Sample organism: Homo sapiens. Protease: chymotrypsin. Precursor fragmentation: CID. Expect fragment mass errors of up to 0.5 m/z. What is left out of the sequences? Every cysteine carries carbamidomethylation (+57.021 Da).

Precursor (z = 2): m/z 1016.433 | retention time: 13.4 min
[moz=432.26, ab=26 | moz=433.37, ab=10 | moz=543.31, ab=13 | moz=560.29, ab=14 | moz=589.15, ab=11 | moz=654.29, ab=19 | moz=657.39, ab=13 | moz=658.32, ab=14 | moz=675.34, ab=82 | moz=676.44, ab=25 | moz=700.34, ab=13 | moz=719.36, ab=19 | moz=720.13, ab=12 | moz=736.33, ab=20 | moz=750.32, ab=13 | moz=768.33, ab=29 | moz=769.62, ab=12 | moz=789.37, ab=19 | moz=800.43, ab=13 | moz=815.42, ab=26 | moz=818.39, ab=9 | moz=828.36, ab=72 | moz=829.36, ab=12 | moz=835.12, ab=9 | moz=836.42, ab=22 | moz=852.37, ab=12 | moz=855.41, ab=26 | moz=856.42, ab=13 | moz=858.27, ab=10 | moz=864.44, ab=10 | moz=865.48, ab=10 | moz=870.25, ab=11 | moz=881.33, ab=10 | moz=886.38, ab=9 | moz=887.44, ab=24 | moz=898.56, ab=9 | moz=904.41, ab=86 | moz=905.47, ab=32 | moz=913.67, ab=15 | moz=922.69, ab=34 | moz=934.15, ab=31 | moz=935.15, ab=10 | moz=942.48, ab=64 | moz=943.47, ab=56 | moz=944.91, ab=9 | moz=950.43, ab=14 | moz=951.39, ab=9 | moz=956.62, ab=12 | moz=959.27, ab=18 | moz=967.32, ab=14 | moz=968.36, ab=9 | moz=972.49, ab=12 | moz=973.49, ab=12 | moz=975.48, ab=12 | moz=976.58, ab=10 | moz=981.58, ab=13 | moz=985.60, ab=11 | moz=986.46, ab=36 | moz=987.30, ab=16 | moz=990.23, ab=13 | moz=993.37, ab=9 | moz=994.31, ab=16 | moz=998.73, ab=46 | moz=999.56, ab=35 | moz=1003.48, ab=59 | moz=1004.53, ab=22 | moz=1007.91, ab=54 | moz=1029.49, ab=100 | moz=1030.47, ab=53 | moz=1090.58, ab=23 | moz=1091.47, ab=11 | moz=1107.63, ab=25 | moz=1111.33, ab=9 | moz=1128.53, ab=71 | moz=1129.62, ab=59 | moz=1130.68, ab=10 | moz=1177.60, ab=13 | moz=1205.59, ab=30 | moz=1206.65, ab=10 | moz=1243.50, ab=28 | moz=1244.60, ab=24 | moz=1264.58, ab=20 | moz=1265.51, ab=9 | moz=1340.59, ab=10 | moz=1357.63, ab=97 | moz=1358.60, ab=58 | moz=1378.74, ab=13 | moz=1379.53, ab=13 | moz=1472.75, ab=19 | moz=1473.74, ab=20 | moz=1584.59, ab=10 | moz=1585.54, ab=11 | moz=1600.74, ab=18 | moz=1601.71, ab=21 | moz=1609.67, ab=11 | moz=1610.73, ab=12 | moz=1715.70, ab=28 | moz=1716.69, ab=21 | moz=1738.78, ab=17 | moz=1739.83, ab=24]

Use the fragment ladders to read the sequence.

The uncharged mass of the precursor at m/z 1016.433 (2+) is 2030.851 Da.

Here is the y series, read from the C-terminus and starting from water plus a proton (19.018):
y(n) 654.29: +635.27 = unidentified residues
y(n) 768.33: +114.04 = N
y(n) 855.41: +87.08 = S
y(n) 942.48: +87.07 = S
y(n) 1029.49: +87.01 = S
y(n) 1128.53: +99.04 = V
y(n) 1243.50: +114.97 = D
y(n) 1357.63: +114.13 = N
y(n) 1472.75: +115.12 = D
y(n) 1600.74: +127.99 = K/Q
y(n) 1715.70: +114.96 = D
Remaining mass between the last y ion and MH+: 316.16 = a gap, perhaps C(+57.02) + R

b ladder, read from the N-terminal end, beginning with a proton (1.007):
b(n) 432.26: +431.25 = unidentified residues
b(n) 560.29: +128.03 = K/Q
b(n) 675.34: +115.05 = D
b(n) 789.37: +114.03 = N
b(n) 904.41: +115.04 = D
b(n) 1003.48: +99.07 = V
b(n) 1090.58: +87.10 = S
b(n) 1177.60: +87.02 = S
b(n) 1264.58: +86.98 = S
b(n) 1378.74: +114.16 = N
b(n) 1609.67: +230.93 = a gap, perhaps A + C(+57.02)
b(n) 1738.78: +129.11 = E
Last b ion to whole peptide (MH+, less water): 275.07 = a gap, perhaps C(+57.02) + D, or F + K/Q, or K/Q + M(+15.99)

That gives <316.16>D(K/Q)DNDVSSSN<230.93>E<275.07>; these steps do not settle the rest.

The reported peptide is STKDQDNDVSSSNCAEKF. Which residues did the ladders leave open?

316.16 Da is STK, whose residues add up to 316.175.
230.93 Da is C[+57.0215]A, whose residues add up to 231.068.
275.07 Da is KF, whose residues add up to 275.163.
Calculated mass 2030.849 Da; observed 2030.851 Da.

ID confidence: near certain, 99%
Interpreted peaks:
m/z 432.26: b4
m/z 433.37: b4 isotope
m/z 543.31: b5-NH3
m/z 560.29: b5
m/z 654.29: y5
m/z 657.39: b6-H2O
m/z 658.32: b6-NH3
m/z 675.34: b6
m/z 676.44: b6 isotope
m/z 750.32: y6-H2O
m/z 768.33: y6
m/z 789.37: b7
m/z 855.41: y7
m/z 856.42: y7 isotope
m/z 886.38: b8-H2O
m/z 887.44: b8-NH3
m/z 904.41: b8
m/z 905.47: b8 isotope
m/z 922.69: y16++
m/z 934.15: b17++
m/z 942.48: y8
m/z 975.48: a9
m/z 986.46: b9-NH3
m/z 987.30: b9-NH3 isotope
m/z 1003.48: b9
m/z 1004.53: b9 isotope
m/z 1029.49: y9
m/z 1030.47: y9 isotope
m/z 1090.58: b10
m/z 1091.47: b10 isotope
m/z 1128.53: y10
m/z 1129.62: y10 isotope
m/z 1177.60: b11
m/z 1243.50: y11
m/z 1244.60: y11 isotope
m/z 1264.58: b12
m/z 1265.51: b12 isotope
m/z 1340.59: y12-NH3
m/z 1357.63: y12
m/z 1358.60: y12 isotope
m/z 1378.74: b13
m/z 1472.75: y13
m/z 1473.74: y13 isotope
m/z 1600.74: y14
m/z 1601.71: y14 isotope
m/z 1609.67: b15
m/z 1610.73: b15 isotope
m/z 1715.70: y15
m/z 1716.69: y15 isotope
m/z 1738.78: b16